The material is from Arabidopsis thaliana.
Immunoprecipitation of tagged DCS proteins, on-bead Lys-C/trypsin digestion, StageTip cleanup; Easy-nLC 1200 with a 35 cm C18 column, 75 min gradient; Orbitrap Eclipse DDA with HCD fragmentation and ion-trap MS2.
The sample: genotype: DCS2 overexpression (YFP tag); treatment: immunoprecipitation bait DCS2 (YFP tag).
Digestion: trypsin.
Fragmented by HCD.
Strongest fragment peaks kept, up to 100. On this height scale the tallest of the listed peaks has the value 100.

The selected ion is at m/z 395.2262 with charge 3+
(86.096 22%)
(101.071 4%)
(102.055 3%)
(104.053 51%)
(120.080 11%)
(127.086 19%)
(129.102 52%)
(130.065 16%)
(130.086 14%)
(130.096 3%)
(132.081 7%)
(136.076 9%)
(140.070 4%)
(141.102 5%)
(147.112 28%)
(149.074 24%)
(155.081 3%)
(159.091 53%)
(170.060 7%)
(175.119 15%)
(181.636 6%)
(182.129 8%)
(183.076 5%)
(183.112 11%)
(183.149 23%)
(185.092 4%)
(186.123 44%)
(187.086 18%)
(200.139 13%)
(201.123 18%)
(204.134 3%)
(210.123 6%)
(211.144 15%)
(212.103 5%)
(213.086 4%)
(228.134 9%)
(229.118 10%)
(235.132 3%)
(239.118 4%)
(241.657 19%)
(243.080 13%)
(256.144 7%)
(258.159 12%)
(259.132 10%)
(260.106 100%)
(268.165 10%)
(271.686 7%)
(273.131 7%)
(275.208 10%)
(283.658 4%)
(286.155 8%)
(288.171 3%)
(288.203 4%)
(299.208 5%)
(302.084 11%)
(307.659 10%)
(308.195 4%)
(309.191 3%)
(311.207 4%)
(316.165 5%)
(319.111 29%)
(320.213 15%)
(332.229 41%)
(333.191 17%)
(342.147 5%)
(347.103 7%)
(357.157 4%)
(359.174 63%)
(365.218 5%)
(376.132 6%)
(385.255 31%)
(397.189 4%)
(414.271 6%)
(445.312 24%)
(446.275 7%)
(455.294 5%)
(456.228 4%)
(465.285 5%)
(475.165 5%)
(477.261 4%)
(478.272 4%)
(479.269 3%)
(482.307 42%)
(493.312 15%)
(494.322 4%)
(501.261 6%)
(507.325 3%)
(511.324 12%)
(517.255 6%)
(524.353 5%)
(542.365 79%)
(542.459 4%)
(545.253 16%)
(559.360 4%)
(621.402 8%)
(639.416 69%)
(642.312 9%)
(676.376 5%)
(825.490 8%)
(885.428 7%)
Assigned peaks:
m/z 86.096: immonium L/I
m/z 101.071: immonium Q
m/z 104.053: immonium M
m/z 129.102: y1-H2O
m/z 130.086: y1-NH3
m/z 147.112: y1
m/z 159.091: immonium W
m/z 183.149: internal PI-CO
m/z 186.123: internal GK
m/z 200.139: internal QV-CO
m/z 211.144: internal PI
m/z 228.134: internal QV
m/z 243.080: b2-NH3
m/z 258.159: internal VW-CO
m/z 260.106: b2
m/z 268.165: internal PIG
m/z 271.686: y5++
m/z 275.208: y2
m/z 286.155: internal VW
m/z 299.208: internal IGK
m/z 308.195: internal PPI
m/z 320.213: y6++
m/z 332.229: y3
m/z 342.147: b3-NH3
m/z 359.174: b3
m/z 365.218: internal PPIG
m/z 445.312: y4
m/z 493.312: internal PPIGK
m/z 517.255: a4
m/z 542.365: y5
m/z 545.253: b4
m/z 639.416: y6
m/z 825.490: y7
Top hit: MQVWPPIGKK
Chance of being right: 0.99
PTMs: none; Chemical formula: C56H90N14O12S; Theoretical neutral mass: 1182.6583 Da; Matched intensity: 60%; Bonds covered: 8 of 9; Peptide ends: one end was not made by the enzyme; Stretches of unproven order: M1-Q2